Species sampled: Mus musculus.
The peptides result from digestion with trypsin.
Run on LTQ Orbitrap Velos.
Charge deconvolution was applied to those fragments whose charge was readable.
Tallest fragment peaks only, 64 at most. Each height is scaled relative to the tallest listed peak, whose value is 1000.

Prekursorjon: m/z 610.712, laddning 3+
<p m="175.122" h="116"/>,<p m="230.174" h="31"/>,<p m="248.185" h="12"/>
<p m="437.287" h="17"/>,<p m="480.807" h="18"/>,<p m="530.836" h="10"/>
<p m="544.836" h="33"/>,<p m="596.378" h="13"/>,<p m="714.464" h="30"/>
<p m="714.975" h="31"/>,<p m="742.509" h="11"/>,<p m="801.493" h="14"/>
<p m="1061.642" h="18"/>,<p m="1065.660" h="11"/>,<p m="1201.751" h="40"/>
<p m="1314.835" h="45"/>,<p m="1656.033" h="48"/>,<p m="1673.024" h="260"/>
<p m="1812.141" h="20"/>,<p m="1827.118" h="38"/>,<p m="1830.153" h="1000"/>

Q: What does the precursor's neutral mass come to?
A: Subtract 1.00728 from the m/z and multiply the result by 3: 1829.114 Da.

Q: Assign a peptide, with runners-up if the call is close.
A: [TMT6plex]-GK[TMT6plex]TQSQLLIIDR 0.99

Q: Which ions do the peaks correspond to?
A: 1830.153 is p; 175.122 is y1; 1656.033 is b11; 1314.835 is b8; 1201.751 is b7; 544.836 is b6++; 230.174 is cleaved tag; 714.464 is b9++; 480.807 is b5++; 437.287 is b4++

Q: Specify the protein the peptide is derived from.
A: Syntaxin-binding protein 3 (Stxbp3, Q60770), residues 229 to 240; the same sequence is also encoded elsewhere (other genes: 1).

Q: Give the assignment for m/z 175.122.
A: For m/z 175.122, the assignment is y1: the last residue (R), charge 1+.